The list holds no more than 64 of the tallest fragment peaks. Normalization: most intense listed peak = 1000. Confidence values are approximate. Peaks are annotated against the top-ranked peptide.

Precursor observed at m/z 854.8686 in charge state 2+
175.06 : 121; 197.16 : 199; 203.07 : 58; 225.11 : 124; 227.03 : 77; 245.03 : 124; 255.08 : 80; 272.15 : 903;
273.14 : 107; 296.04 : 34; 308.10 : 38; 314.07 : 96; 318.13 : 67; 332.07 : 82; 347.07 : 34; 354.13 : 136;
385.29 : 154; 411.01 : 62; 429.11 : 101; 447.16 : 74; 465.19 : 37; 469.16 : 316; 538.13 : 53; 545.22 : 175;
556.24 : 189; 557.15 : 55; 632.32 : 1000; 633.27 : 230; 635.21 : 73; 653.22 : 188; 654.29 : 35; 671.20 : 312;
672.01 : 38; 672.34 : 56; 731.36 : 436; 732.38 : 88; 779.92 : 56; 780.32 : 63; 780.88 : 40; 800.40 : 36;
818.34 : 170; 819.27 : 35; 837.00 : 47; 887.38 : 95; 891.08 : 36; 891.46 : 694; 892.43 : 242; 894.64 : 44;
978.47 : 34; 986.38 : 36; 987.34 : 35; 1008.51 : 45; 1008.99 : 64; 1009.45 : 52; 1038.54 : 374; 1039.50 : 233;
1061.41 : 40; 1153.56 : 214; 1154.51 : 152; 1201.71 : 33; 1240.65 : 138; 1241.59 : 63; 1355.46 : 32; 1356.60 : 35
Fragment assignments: y5 at 632.32, y2 at 272.15, y7 at 891.46, y6 at 731.36, y8 at 1038.54, b4 at 469.16, b6 at 671.20, y7 13C at 892.43, y8 13C at 1039.50, y5 13C at 633.27, y9 at 1153.56, a2 at 197.16, b5 at 556.24, b6-H2O at 653.22, y4 at 545.22, b7 at 818.34, y3 at 385.29, y9 13C at 1154.51, y10 at 1240.65, b3 at 354.13, b2 at 225.11, y1 at 175.06, y6 13C at 732.38, y2-NH3 at 255.08, y10 13C at 1241.59, b5 13C at 557.15, b5-H2O at 538.13, b6 13C at 672.01, b7-H2O at 800.40, b7 13C at 819.27, b8 at 978.47, y11 at 1355.46
Rank 1: (pyro)-QIEDSDFC(cam)VSC(cam)IPR
How sure: 99%
Elemental formula: C71H109N19O26S2
Monoisotopic mass: 1707.7233 Da
Precursor mass error: -0.4 ppm
Share of listed intensity explained: 79%
Precursor neutral mass: 1707.723 Da

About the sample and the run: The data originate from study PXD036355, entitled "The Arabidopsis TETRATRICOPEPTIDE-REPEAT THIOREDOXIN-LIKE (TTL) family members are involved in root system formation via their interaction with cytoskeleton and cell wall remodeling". Sampled organism(s): Arabidopsis thaliana. The sample: material: seedlings (2-week-old); extract: anti-GFP immunoprecipitate. Protease used: trypsin. Instrument: Orbitrap Fusion. Low-resolution MS/MS; allow 0.5 m/z on fragment masses.